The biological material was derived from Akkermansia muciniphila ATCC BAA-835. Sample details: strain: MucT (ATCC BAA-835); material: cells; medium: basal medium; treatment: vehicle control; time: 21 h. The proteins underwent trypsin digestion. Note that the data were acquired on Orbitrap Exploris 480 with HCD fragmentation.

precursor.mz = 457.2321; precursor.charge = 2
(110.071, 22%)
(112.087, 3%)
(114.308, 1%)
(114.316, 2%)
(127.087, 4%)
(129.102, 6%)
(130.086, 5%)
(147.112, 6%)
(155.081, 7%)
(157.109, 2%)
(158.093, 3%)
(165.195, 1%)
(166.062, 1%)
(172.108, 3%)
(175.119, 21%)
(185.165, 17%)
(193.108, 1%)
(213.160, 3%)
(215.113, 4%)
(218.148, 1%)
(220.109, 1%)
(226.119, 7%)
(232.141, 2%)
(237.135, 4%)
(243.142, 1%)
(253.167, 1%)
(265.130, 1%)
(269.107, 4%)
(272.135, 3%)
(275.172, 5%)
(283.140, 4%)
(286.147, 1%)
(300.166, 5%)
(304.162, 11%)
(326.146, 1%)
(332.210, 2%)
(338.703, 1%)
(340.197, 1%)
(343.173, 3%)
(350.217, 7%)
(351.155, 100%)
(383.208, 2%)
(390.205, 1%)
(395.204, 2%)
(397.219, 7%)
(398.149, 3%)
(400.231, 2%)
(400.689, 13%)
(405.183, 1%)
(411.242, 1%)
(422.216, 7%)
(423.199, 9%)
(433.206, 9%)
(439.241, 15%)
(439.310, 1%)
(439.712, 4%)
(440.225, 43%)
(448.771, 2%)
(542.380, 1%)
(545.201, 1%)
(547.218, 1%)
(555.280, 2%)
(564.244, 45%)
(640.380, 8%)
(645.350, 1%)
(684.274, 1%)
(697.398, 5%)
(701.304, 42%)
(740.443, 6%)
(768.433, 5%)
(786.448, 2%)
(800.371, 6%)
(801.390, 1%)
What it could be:
* LVHMEER, 99%
Molecular formula: C38H64N12O12S
Precursor mass error: +1.0 ppm
Explained intensity: 60%
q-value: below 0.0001
Species: Akkermansia muciniphila
Observed mass: 912.450 Da
Order not fixed by the main ion series: none
What each peak is:
110.071	Imm-H
112.087	Imm-R-NH3
157.109	y1-H2O
158.093	y1-NH3
175.119	y1
185.165	a2
213.160	b2
237.135	VH internal
269.107	HM internal
286.147	y2-H2O
304.162	y2
332.210	b3-H2O
350.217	b3
351.155	y5++
398.149	HME internal
400.689	y6++
433.206	y3
547.218	y4-NH3
564.244	y4
684.274	y5-NH3
701.304	y5
800.371	y6
Likely also present: LRAAIDGAK (2+, m/z 457.77): y1 147.112, y2 218.148, y3 275.172, b6 640.380, b7 697.398, b8 768.433